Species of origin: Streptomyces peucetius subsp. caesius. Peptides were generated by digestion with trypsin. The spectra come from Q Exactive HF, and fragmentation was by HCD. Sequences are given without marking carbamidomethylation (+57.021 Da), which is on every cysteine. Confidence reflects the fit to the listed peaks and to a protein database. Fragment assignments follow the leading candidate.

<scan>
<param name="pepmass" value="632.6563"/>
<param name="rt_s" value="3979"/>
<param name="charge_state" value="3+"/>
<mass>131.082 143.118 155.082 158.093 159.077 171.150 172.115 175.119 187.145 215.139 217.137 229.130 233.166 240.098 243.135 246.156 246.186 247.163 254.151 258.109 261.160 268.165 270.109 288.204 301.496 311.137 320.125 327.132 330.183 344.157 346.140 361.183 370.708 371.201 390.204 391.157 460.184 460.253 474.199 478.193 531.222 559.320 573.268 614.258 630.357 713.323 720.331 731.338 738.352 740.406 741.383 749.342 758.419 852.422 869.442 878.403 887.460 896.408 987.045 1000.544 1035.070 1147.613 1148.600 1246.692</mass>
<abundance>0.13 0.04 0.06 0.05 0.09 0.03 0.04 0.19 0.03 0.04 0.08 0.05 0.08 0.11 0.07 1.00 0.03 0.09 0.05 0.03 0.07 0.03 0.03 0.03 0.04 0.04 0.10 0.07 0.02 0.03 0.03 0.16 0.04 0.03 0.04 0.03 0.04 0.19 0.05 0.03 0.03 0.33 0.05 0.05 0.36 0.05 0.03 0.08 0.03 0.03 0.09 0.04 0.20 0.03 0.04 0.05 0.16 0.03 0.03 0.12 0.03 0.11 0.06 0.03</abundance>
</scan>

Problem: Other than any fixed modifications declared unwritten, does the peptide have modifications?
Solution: No reportable modification.

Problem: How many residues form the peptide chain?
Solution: 18 residues in total.

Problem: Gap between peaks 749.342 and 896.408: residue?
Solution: With a residue mass of 147.068, phenylalanine (F) matches the gap of 147.066.

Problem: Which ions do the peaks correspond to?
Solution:
175.12: y1
246.16: y2
361.18: y3
460.25: y4
559.32: y5
630.36: y6
758.42: y7
887.46: y8
1000.54: y9
1147.61: y10
1246.69: y11
869.44: y16^2
159.08: b2
478.19: b5
749.34: b8
896.41: b9
158.09: y1-17
229.13: y2-17
344.16: y3-17
740.41: y7-18
741.38: y7-17
370.71: y7-18^2
371.20: y7-17^2
460.18: b5-18
531.22: b6-18
731.34: b8-18
878.40: b9-18
131.08: a2
215.14: internal LE-28
233.17: internal FL-28
240.10: internal EQ-18
243.14: internal LE
258.11: internal EQ
261.16: internal FL
320.13: internal FGD
390.20: internal FLE

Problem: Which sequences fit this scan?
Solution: SAFGDATVFLEQAVVDAR
Match probability: 0.99

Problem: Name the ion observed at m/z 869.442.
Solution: The ion y16^2 accounts for m/z 869.442: the last 16 residues (FGDATVFLEQAVVDAR), charge 2+.